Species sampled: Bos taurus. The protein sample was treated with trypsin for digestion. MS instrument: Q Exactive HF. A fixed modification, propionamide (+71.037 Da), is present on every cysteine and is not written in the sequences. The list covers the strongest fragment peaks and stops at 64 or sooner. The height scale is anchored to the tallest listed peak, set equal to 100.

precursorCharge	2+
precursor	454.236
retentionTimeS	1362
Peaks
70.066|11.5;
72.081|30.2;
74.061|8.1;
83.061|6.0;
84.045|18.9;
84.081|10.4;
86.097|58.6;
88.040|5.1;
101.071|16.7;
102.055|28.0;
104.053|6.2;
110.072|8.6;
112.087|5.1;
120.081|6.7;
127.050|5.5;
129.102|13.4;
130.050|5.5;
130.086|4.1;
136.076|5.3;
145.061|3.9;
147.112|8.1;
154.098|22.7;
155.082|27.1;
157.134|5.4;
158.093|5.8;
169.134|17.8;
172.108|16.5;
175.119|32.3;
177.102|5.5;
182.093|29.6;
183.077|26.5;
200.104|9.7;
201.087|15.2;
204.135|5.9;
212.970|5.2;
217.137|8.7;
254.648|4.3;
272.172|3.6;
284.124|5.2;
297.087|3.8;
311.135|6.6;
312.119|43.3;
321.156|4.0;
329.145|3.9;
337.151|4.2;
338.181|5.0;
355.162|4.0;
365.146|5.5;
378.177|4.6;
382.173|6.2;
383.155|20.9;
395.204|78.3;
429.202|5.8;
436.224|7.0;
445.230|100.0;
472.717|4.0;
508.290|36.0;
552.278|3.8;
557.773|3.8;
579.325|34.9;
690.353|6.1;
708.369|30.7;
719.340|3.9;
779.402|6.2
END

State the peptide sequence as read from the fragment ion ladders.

At charge 2+, a precursor m/z of 454.236 gives a neutral mass of 906.457 Da.

Take water plus a proton (19.018) as the start and read the y series from the C-terminus:
y1 175.119: +156.101 = R
y2 338.181: +163.062 = Y
y3 395.204: +57.023 = G
y4 508.290: +113.086 = L/I
y5 579.325: +71.035 = A
y6 708.369: +129.044 = E
y7 779.402: +71.033 = A
Subtract the last y ion from the whole peptide (MH+): 128.06 = Q

The b ladder begins at 1.007 (a proton) and is read from the N-terminus:
b2 200.104: +199.097 = possibly A + Q
b3 329.145: +129.041 = E

The peptide comes out as QAEALGYR, calculated mass 906.456 Da. The masses do not tell L from I, so that choice is not read from the ladders.

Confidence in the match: 0.99
Ion assignments: 84.045 is Imm-E-H2O; 86.097 is Imm-L/I; 101.071 is a1; 102.055 is Imm-E; 112.087 is Imm-R-NH3; 136.076 is Imm-Y; 158.093 is y1-NH3; 172.108 is a2; 175.119 is y1; 182.093 is b2-H2O; 183.077 is b2-NH3; 200.104 is b2; 201.087 is AE internal; 254.648 is y4^2; 311.135 is b3-H2O; 312.119 is b3-NH3; 321.156 is y2-NH3; 329.145 is b3; 338.181 is y2; 378.177 is y3-NH3; 382.173 is b4-H2O; 383.155 is b4-NH3; 395.204 is y3; 445.230 is prec-H2O^2; 508.290 is y4; 552.278 is b6-H2O; 579.325 is y5; 690.353 is y6-H2O; 708.369 is y6; 779.402 is y7